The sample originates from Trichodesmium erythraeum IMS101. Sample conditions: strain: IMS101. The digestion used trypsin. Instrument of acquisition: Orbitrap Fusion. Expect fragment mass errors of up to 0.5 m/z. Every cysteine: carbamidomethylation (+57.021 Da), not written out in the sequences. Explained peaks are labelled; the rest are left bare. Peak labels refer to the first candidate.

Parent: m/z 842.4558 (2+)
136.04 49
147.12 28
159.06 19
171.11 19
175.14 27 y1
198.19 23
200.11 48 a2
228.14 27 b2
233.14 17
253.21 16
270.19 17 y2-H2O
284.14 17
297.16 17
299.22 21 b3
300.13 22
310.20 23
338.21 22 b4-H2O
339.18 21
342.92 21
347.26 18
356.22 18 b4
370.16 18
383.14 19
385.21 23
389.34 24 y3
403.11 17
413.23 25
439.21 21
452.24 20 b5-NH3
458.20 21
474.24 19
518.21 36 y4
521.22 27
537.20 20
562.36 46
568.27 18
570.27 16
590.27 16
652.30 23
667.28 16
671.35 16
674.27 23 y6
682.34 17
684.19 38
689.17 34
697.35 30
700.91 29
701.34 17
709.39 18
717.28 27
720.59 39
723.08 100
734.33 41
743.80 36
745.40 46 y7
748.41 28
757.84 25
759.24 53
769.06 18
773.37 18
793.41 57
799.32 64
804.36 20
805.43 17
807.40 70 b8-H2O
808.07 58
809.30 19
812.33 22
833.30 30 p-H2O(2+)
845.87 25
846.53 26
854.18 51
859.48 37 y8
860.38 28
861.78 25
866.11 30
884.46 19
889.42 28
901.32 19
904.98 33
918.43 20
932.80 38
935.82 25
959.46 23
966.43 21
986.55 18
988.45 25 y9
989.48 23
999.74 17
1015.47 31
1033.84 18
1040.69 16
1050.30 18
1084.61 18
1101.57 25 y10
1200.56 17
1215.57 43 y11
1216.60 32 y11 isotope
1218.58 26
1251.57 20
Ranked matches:
1. NLAGLNLENAGVETLR (99%)
PTMs: none
Formula: C71H122N22O25
Monoisotopic mass: 1682.8951 Da
Error: +1.1 ppm
Explained intensity: 22%
Cleavages seen: 12 of 15
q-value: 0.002
Protein: Glutathione reductase (Tery_4747, Q10VM1)
Residues: 266-281
Observed mass: 1682.897 Da
Peptide ends: one end was not made by the enzyme
Stretches of unproven order: N1-L2, G11-V12, T14-L15